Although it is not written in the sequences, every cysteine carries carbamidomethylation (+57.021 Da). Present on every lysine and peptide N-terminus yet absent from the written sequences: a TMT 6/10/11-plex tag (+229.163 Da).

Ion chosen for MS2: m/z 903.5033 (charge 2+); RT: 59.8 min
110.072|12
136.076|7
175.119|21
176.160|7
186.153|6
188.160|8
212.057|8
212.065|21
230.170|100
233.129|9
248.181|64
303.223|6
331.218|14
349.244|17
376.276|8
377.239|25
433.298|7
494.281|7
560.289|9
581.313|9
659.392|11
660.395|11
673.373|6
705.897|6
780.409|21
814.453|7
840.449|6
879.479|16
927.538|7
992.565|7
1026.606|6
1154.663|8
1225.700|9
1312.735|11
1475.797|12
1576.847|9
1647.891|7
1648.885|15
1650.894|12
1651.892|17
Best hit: TYSAQVIANAQALAR
Confidence: 99%
Next best: n/a
Molecular formula: C76[13C]4H133N22[15N]O24
Monoisotopic mass: 1804.9998 Da
Share of listed intensity explained: 47%
Bonds covered: 8 of 14
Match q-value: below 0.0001
Protein's organism: Synechococcus elongatus
Identified fragments: {"136.076": "imm Y", "175.119": "y1", "230.170": "tag ion", "303.223": "a1", "331.218": "b1", "494.281": "b2", "581.313": "b3", "780.409": "b5", "814.453": "y8", "879.479": "b6", "927.538": "y9", "992.565": "b7", "1026.606": "y10", "1154.663": "y11", "1225.700": "y12", "1312.735": "y13", "1475.797": "y14"}

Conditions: Sample species: Synechococcus elongatus PCC 7942 = FACHB-805. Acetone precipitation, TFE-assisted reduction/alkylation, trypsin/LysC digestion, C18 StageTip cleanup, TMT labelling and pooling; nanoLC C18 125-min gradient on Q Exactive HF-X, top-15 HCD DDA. The sample: strain: PCC 7942; method: TMT labelling, nanoLC-MS/MS Q Exactive HF-X, HCD DDA; mixed conditions: uninduced, 2 h induced, 4 h induced degron system (3 replicates each). The digest was prepared with trypsin.